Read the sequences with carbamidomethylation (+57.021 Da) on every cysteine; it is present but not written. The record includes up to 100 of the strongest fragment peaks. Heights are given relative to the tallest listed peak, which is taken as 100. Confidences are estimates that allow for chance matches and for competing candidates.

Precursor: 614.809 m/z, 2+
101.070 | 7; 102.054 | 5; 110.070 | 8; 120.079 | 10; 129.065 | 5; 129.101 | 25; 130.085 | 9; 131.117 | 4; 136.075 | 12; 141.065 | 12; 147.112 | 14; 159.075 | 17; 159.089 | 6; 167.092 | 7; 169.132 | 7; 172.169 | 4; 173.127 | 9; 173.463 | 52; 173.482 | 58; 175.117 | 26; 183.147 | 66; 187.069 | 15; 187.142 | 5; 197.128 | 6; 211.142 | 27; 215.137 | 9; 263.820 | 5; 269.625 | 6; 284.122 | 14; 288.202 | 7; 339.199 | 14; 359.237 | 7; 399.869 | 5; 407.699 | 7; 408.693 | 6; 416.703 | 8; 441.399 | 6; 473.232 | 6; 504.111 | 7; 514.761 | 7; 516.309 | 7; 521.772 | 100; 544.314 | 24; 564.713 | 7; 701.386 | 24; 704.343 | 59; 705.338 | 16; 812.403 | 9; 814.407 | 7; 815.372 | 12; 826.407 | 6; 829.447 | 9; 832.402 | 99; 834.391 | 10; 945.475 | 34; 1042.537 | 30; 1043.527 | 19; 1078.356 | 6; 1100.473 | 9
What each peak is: 521.772 = y9++; 832.402 = y7; 183.147 = int(PI-CO); 704.343 = y6; 945.475 = y8; 1042.537 = y9; 211.142 = int(PI); 175.117 = y1; 544.314 = y5; 159.075 = a2; 187.069 = b2; 339.199 = int(PIQ); 284.122 = b3; 815.372 = y7-NH3; 416.703 = y7++; 288.202 = y2; 359.237 = y3; 101.070 = imm Q; 102.054 = imm E
Candidates, best first:
1. GEPIQCGQAIR, probability 0.99
Modifications: only the fixed ones | Molecular formula: C50H85N17O17S

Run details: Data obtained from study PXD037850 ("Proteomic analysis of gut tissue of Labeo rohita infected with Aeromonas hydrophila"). The sample originates from Labeo rohita. The enzyme used for digestion was trypsin. Instrument used: Orbitrap Fusion. Fragmentation used: HCD.